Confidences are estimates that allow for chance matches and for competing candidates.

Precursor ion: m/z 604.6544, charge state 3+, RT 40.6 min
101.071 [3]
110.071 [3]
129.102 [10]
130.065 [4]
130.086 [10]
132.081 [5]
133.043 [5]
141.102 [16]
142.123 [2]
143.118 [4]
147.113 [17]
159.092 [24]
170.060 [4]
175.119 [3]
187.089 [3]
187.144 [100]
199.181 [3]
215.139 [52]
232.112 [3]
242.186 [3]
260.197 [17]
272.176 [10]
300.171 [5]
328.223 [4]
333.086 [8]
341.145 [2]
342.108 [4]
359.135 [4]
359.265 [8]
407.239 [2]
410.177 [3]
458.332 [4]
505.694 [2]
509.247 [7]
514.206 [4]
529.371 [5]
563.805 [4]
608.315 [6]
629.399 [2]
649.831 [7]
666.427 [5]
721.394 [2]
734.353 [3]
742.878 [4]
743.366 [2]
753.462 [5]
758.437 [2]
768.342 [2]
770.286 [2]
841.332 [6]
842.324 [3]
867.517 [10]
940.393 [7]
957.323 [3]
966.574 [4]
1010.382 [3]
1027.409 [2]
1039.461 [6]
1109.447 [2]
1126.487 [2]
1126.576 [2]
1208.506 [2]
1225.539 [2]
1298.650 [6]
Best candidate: TLIWGDC(+57.02)VNSHAVVLK
Probability correct: 99%
Chemical formula: C81H130N22O23S | Error: +0.8 ppm | Explained intensity: 69% | Bonds covered: 12 of 15 | Precursor neutral mass: 1810.941 Da | Order not fixed by the main ion series: T1-L2, G5-D6, V8-N9
Ions assigned: a2 at 187.144; b2 at 215.139; imm. W at 159.092; y2 at 260.197; y1 at 147.113; IW-CO internal at 272.176; y1-H2O at 129.102; y1-NH3 at 130.086; y3 at 359.265; GDC(+57.02) internal at 333.086; y12²⁺ at 649.831; y12 at 1298.650; y5 at 529.371; y7 at 753.462; y6 at 666.427; IW internal at 300.171; imm. C(cam) at 133.043; WGD internal at 359.135; b3 at 328.223; y9 at 966.574; y4 at 458.332; y10²⁺ at 563.805; y13-NH3²⁺ at 734.353; NSHA internal at 410.177; imm. H at 110.071; y2-H2O at 242.186; HAVV internal at 407.239

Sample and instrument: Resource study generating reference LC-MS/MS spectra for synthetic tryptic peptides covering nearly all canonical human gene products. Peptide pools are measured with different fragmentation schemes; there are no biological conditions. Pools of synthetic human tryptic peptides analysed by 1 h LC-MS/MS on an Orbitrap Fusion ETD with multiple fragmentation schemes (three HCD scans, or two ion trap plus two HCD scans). Recorded for this sample: run type: standard. Tandem mass spectra were obtained by HCD. Material: synthetic peptides.